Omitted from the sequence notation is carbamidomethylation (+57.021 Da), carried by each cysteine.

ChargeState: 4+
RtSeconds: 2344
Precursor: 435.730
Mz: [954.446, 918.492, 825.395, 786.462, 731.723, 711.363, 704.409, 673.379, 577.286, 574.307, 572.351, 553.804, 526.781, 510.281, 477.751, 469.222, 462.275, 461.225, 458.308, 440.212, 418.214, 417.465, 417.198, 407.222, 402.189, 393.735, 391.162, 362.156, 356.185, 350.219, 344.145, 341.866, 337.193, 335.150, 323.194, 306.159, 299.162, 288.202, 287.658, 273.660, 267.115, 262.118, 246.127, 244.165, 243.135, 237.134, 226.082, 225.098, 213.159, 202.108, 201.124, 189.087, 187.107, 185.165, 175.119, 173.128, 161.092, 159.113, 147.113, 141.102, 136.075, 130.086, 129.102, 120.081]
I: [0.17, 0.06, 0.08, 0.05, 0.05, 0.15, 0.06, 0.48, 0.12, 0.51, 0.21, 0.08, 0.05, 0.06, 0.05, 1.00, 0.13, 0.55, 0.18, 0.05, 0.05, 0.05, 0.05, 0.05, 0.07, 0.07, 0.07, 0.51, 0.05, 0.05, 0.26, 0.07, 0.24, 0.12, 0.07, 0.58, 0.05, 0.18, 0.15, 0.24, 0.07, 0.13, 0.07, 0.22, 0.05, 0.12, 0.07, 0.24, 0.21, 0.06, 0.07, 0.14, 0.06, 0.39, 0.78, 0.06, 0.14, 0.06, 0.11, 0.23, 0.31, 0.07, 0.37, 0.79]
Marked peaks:
* 469.222 = y3
* 175.119 = y1
* 306.159 = y2
* 461.225 = b4
* 574.307 = b5
* 362.156 = b3
* 673.379 = b6
* 185.165 = internal VL-CO
* 136.075 = imm(Y)
* 344.145 = b3-H2O
* 225.098 = b2
* 337.193 = b6++
* 213.159 = internal VL
* 954.446 = y6
* 287.658 = b5++
* 711.363 = y4
* 237.134 = internal HV
* 825.395 = y5
* 393.735 = b7++
* 786.462 = b7
* 350.219 = internal HVL
* 356.185 = y4++
* 243.135 = internal IE
Proposed peptides: {"SHHVLVIENK[+114.0429]YMR": "99%"}
Modifications: a diglycine remnant of ubiquitin on K10
Calculated monoisotopic mass: 1738.8937 Da
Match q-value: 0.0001
Taxon: Mus musculus
Neutral mass: 1738.891 Da

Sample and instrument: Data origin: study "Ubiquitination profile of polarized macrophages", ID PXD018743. The origin of the sample is Mus musculus. Digestion was done with trypsin. The instrument in this experiment was Q Exactive; ions were fragmented by HCD.